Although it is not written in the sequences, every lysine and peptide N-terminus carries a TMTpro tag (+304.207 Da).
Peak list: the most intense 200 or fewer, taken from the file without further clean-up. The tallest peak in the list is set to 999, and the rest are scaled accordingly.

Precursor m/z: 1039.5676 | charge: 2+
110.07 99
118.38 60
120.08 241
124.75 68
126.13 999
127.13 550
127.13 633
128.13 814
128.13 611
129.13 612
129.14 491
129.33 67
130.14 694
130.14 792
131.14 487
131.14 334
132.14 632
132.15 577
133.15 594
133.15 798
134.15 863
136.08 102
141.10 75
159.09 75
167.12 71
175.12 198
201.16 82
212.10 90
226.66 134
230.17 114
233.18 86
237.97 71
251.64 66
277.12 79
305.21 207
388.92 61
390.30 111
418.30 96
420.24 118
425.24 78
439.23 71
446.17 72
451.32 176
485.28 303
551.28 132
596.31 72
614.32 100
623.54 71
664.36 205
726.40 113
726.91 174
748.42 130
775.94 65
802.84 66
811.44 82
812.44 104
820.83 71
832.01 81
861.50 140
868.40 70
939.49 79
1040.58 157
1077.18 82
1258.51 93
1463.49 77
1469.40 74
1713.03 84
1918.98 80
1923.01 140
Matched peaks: {"175.12": "y1", "485.28": "y4", "614.32": "y5", "420.24": "b1", "551.28": "b2", "664.36": "b3", "811.44": "b4", "939.49": "b5", "596.31": "y5-H2O", "120.08": "immonium F", "305.21": "intact tag", "126.13": "tag reporter", "127.13": "tag reporter", "127.13": "tag reporter", "128.13": "tag reporter", "128.13": "tag reporter", "129.13": "tag reporter", "129.14": "tag reporter", "130.14": "tag reporter", "130.14": "tag reporter", "131.14": "tag reporter", "131.14": "tag reporter", "132.14": "tag reporter", "132.15": "tag reporter", "133.15": "tag reporter", "133.15": "tag reporter", "134.15": "tag reporter"}
Match: DMLFQVLALEEPNVR
Reliability: 99%
Modifications: only the fixed ones
Calculated mass: 2077.1203 Da
Explained intensity: 76%
Cleavages seen: 8 of 14
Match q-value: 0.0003
From protein: Sepiapterin reductase (SPR, P35270)
Residues: 178-192
Protein's organism: Homo sapiens
Neutral mass: 2077.121 Da

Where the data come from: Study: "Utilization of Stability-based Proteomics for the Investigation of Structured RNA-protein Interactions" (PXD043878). Material from Homo sapiens was analysed. The proteins were cleaved with trypsin. The instrument was Orbitrap Exploris 480, and the fragmentation method was HCD.